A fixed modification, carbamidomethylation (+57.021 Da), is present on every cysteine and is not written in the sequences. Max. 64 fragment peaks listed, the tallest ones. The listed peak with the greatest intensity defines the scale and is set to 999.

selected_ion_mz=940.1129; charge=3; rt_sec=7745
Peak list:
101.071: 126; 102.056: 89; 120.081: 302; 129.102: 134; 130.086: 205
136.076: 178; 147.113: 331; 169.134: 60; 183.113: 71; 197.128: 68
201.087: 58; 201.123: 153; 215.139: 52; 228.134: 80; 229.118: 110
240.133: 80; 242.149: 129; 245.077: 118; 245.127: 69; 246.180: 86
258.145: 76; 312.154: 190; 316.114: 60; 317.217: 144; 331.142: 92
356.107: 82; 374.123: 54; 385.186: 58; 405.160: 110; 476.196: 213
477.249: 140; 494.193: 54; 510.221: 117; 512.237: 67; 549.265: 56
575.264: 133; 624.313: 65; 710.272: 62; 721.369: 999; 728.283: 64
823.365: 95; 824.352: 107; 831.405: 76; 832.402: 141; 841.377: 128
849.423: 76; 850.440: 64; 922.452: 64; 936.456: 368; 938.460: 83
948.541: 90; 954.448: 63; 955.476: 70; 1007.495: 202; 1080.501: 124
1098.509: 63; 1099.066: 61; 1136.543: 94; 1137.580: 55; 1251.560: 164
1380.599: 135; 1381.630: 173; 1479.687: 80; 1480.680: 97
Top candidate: ISFNSYELGSLQVEDEASQPFCAVK, probability 99%
Modified residues: only the fixed ones | Elemental formula: C124H188N30O43S | Calculated monoisotopic mass: 2817.3167 Da | Precursor mass error: +0.1 ppm | Bonds covered: 18 of 24 | Protein match: Protein kinase C delta type (Prkcd, P28867) | Location: 7-31 | Neutral mass: 2817.317 Da | Order not fixed by the main ion series: I1-S2, F3-S5, Y6-E7, G9-S10, L11-Q12
Fragment ions:
| m/z | ion |
|---|---|
| 101.071 | imm. Q |
| 102.056 | imm. E |
| 120.081 | imm. F |
| 129.102 | y1-H2O |
| 130.086 | y1-NH3 |
| 136.076 | imm. Y |
| 147.113 | y1 |
| 183.113 | b2-H2O |
| 201.087 | EA internal |
| 201.123 | b2 |
| 228.134 | QV internal |
| 229.118 | VE internal |
| 240.133 | LGS-H2O internal |
| 242.149 | LQ internal |
| 245.077 | ED internal |
| 245.127 | PF internal |
| 246.180 | y2 |
| 258.145 | LGS internal |
| 316.114 | DEA internal |
| 317.217 | y3 |
| 331.142 | CAV internal |
| 405.160 | PFC internal |
| 476.196 | PFCA internal |
| 477.249 | y4 |
| 549.265 | b5 |
| 575.264 | PFCAV internal |
| 624.313 | y5 |
| 721.369 | y6 |
| 823.365 | b7-H2O |
| 824.352 | b7-NH3 |
| 832.402 | y7-NH3 |
| 841.377 | b7 |
| 849.423 | y7 |
| 936.456 | y8 |
| 954.448 | b8 |
| 1007.495 | y9 |
| 1080.501 | b10-H2O |
| 1098.509 | b10 |
| 1136.543 | y10 |
| 1251.560 | y11 |
| 1380.599 | y12 |
| 1479.687 | y13 |
| 1480.680 | y13 iso1 |

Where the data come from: The sample was taken from Mus musculus. Conditions of this sample: genotype: wild type; material: spleen; extract: integral membrane fraction (carbonate-extracted); time: adult. The protein sample was treated with trypsin for digestion.